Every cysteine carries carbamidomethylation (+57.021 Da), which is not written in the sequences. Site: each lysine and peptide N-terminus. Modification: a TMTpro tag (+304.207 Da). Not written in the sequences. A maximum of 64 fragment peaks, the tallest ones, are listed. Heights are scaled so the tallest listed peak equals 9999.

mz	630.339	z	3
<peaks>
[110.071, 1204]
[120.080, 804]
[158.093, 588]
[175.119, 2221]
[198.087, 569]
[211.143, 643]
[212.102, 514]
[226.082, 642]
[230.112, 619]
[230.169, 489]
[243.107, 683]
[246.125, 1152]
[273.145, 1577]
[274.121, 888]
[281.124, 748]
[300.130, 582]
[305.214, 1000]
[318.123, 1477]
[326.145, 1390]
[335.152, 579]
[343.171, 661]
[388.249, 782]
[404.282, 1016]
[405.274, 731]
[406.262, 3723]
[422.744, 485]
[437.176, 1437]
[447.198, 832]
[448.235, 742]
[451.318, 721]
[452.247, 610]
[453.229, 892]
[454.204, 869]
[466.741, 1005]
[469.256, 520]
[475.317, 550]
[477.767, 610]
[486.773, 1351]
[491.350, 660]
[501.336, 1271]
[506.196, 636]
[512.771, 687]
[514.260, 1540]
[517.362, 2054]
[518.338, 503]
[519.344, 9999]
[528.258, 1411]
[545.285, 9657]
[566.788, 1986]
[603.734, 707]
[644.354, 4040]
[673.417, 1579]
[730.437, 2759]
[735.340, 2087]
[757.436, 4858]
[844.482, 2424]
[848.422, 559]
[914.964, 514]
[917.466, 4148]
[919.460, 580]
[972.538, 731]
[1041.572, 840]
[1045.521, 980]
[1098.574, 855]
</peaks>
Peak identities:
b2: 519.344
y4: 545.285
y6: 757.436
y7: 917.466
y5: 644.354
b1: 406.262
b5: 730.437
b6: 844.482
y1: 175.119
b4: 673.417
y4++: 273.145
y2-NH3: 318.123
y4-NH3: 528.258
int(PGGN): 326.145
b2-H2O: 501.336
int(CI-CO): 246.125
intact tag: 305.214
y8: 1045.521
int(CI): 274.121
int(PGGNQ): 454.204
y3: 448.235
b7: 972.538
int(NQ): 243.107
a2: 491.350
int(LP): 211.143
y1-NH3: 158.093
int(GNQ): 300.130
y2: 335.152
int(PGG): 212.102
Candidate peptides:
1. TLPGGNQCIVPICR, probability 99%
Modified residues: only the fixed ones
Chemical formula: C74[13C]7H138N22[15N]2O23S2
Calculated mass: 1887.9984 Da
Cleavages seen: 12 of 13
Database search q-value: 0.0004
Order taken from the database: P3-G4

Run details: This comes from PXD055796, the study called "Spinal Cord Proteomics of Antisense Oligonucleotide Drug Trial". The sample was prepared from Homo sapiens. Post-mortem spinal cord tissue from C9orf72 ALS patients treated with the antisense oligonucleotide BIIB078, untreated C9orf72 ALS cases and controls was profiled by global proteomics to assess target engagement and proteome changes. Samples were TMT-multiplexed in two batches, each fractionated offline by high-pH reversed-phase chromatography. Urea lysis, LysC/trypsin digestion, HLB desalting, TMT labelling with a pooled internal standard per batch, high-pH reversed-phase offline fractionation, nano C18 180-min gradient, data-dependent HCD MS/MS on Orbitrap Astral. Recorded for this sample: run type: fraction series; material: spinal cord tissue; extract: high-pH reversed-phase peptide fraction; fraction: 05. Cleaved with trypsin. Mass spectrometer Orbitrap Astral, fragmentation HCD.